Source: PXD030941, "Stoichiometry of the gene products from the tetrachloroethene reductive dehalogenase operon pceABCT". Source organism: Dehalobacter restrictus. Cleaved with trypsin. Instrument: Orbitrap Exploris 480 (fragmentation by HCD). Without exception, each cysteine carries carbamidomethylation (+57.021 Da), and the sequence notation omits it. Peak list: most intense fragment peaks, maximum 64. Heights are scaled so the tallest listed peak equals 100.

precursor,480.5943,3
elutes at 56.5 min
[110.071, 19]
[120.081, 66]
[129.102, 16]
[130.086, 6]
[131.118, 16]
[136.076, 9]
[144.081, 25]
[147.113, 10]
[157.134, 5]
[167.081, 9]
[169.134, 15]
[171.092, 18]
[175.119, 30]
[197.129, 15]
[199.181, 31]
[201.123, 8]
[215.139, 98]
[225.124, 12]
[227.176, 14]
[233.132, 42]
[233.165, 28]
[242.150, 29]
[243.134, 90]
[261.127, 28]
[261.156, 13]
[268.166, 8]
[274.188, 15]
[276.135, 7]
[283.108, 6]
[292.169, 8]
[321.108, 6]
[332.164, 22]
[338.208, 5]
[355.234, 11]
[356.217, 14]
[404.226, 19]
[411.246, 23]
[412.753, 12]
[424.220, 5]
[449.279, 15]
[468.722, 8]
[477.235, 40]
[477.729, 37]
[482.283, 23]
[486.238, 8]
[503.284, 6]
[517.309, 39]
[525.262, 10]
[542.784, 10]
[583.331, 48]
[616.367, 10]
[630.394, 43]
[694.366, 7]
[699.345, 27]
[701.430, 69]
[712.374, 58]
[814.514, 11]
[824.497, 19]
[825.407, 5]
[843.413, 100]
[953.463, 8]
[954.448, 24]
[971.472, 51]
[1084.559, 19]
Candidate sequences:
1. IEILQMETAHVR, probability 0.99
Mods: none
Calculated mass: 1438.7602 Da
Precursor mass error: +0.6 ppm
Intensity explained: 58%
Backbone bonds with an ion: 10 of 11
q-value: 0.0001
Source protein: Uncharacterized protein (GQ588_01995, A0A857DF58)
Organism: Dehalobacter restrictus
Measured neutral mass: 1438.761 Da
Residues whose order the peaks leave open: I1-E2
Matched peaks: H immonium at 110.071; y1 at 175.119; internal IL-28 at 199.181; a2 at 215.139; b2-18 at 225.124; internal IL at 227.176; y4-17(2+) at 233.132; internal LQ at 242.150; b2 at 243.134; y2 at 274.188; y5(2+) at 292.169; b3-18 at 338.208; internal ILQ at 355.234; b3 at 356.217; y3 at 411.246; y8-18(2+) at 477.235; y8-17(2+) at 477.729; y4 at 482.283; y8(2+) at 486.238; y9(2+) at 542.784; y5 at 583.331; y6-18 at 694.366; y6 at 712.374; y7-18 at 825.407; y7 at 843.413; y8-18 at 953.463; y8-17 at 954.448; y8 at 971.472; y9 at 1084.559